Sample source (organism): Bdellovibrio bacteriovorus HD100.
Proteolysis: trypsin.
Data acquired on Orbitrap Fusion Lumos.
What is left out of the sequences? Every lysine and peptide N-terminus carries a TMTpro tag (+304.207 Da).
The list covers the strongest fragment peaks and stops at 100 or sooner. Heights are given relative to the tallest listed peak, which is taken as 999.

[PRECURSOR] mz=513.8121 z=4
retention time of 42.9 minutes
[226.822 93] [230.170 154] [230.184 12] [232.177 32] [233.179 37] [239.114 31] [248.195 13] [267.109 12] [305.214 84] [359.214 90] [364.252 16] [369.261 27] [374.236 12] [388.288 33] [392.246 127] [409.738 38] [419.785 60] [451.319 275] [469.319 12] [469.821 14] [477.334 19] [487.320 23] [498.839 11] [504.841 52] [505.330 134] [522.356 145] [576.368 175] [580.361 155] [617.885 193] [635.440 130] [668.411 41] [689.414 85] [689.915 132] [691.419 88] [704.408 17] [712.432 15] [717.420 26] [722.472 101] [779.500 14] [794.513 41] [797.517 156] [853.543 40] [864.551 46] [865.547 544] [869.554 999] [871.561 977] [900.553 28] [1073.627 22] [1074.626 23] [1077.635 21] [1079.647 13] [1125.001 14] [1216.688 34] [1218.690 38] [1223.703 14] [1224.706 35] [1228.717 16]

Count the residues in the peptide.
The peptide is 10 residues long.

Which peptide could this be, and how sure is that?
1) KTPLADTHEK (0.99)

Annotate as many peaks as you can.
cleaved tag (305.21), y3 2+ (359.21), b1 2+ (369.26), y4 2+ (409.74), b2 2+ (419.79), y1 (451.32), y2 (580.36), b6 2+ (617.89), b7 2+ (668.41), y3 (717.42)

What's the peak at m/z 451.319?
The ion at m/z 451.319 is y1, corresponding to the last residue (K), charge 1+.